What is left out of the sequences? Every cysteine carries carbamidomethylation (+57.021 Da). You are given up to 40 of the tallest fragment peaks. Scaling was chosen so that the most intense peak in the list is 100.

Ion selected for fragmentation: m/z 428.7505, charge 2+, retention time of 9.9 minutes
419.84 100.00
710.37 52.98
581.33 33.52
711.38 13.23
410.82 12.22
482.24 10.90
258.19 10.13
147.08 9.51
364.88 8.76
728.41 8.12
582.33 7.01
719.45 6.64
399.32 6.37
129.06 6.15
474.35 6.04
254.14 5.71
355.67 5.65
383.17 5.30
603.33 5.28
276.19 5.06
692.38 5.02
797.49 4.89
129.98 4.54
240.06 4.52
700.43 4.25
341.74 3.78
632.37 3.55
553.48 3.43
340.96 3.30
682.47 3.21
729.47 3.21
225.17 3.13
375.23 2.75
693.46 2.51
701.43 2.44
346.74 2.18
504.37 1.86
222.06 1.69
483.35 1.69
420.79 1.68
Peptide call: RPEVVEK (confidence 90%)
Mass error: +5.9 ppm | Backbone bonds with an ion: 6 of 6 | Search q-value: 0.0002 | Species: Staphylococcus aureus | Observed mass: 855.486 Da | Residues the ladder does not order: none
Peak identities: {"y1": 147.08, "y2": 276.19, "y3": 375.23, "y4": 474.35, "y5": 603.33, "y6": 700.43, "b2": 254.14, "b3": 383.17, "b4": 482.24, "b5": 581.33, "b6": 710.37, "y2-H2O": 258.19, "b6-H2O": 692.38, "p-H2O 2+": 419.84, "b4 isotope": 483.35, "b5 isotope": 582.33, "y6 isotope": 701.43, "b6 isotope": 711.38}

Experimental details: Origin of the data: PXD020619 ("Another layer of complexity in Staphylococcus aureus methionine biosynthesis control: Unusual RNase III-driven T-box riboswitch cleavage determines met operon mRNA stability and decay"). The analysed material came from Staphylococcus aureus subsp. aureus str. Newman. Experimental condition: strain: Newman; material: cells; medium: chemically defined medium without methionine; treatment: methionine addition after methionine deprivation; dose: 10 mM methionine; time: 240 min after methionine addition; method: Orbitrap Elite, label-free. Digestion enzyme: trypsin. How were the ions fragmented? By CID. Fragment m/z values are accurate only to about 0.5.